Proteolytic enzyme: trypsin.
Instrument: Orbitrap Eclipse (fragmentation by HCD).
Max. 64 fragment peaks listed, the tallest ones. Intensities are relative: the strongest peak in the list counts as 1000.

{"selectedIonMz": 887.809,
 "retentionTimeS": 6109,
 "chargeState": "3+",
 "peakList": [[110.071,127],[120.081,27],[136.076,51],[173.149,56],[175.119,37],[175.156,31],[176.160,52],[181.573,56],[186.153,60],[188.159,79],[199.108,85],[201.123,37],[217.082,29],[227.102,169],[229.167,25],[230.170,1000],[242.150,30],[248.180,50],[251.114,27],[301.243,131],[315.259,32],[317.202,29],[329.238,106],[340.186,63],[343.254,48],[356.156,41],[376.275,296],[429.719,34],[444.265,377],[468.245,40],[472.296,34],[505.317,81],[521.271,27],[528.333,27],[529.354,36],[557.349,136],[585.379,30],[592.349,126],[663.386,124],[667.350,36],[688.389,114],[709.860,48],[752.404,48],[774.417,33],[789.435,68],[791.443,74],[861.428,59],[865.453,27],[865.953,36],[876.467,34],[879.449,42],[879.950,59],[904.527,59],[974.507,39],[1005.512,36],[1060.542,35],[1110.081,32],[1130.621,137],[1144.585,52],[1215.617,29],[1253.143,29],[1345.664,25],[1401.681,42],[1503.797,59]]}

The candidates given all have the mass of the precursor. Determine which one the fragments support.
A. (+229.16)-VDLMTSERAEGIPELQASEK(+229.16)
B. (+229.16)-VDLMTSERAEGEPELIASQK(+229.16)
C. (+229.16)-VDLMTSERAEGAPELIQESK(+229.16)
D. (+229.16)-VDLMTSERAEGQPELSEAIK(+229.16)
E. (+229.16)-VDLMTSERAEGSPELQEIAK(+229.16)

Which one? A, (+229.16)-VDLMTSERAEGIPELQASEK(+229.16). Match counts for b and y ions: 16 for A, 9 for B, 10 for C, 9 for D and 9 for E.

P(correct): 99%
Matched peaks: 230.17 = intact tag | 444.27 = b2 | 376.28 = y1 | 227.10 = internal PE | 1130.62 = y8 | 557.35 = b3 | 301.24 = a1 | 592.35 = y3 | 663.39 = y4 | 688.39 = b4 | 329.24 = b1 | 199.11 = internal PE-28 | 505.32 = y2 | 791.44 = y5 | 789.44 = b5 | 340.19 = internal IPE | 904.53 = y6 | 879.95 = b14^2+i | 1144.59 = b8-17 | 709.86 = b11^2 | 879.45 = b14^2 | 1401.68 = b11-17 | 468.25 = internal PELQ | 1005.51 = b7 | 529.35 = a3 | 876.47 = b6 | 774.42 = y5-17 | 242.15 = internal LQ | 217.08 = internal SE | 1215.62 = b9-17